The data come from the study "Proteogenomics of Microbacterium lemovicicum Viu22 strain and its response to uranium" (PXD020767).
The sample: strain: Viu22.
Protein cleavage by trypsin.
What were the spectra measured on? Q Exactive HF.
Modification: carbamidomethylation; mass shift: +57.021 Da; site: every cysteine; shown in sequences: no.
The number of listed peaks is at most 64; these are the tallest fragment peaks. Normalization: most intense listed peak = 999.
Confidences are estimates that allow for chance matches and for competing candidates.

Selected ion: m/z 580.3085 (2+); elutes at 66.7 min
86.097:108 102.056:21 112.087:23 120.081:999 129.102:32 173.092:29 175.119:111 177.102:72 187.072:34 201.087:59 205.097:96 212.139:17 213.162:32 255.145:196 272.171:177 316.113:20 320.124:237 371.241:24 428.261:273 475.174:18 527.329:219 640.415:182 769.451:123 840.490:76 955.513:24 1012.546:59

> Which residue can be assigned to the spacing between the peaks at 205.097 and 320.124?
The residue matching the gap of 115.027 is aspartate (D), residue mass 115.027.

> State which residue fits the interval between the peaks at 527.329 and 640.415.
The step is 113.086; leucine or isoleucine (L/I) has residue mass 113.084 and matches it.

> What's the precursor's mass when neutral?
1158.602 Da, where the mass equals 2 times (m/z − 1.00728).

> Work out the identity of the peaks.
y1 +R (175.119), y2 +P (272.171), y3 +V (371.241), y4 +G (428.261), y5 +V (527.329), y6 +L (640.415), y7 +E (769.451), y8 +A (840.490), y9 +D (955.513), y10 +G (1012.546), b2 +FG (205.097), b3 +D (320.124), y2-NH3 (255.145), a2 (177.102), internal AE-CO (173.092), internal DA (187.072), internal AE (201.087), internal DAE (316.113), Imm-L/I (86.097), Imm-E (102.056), Imm-R-NH3 (112.087), Imm-F (120.081)

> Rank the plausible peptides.
FGDAELVGVPR
Confidence: confident, 99%
Also possible: none in contention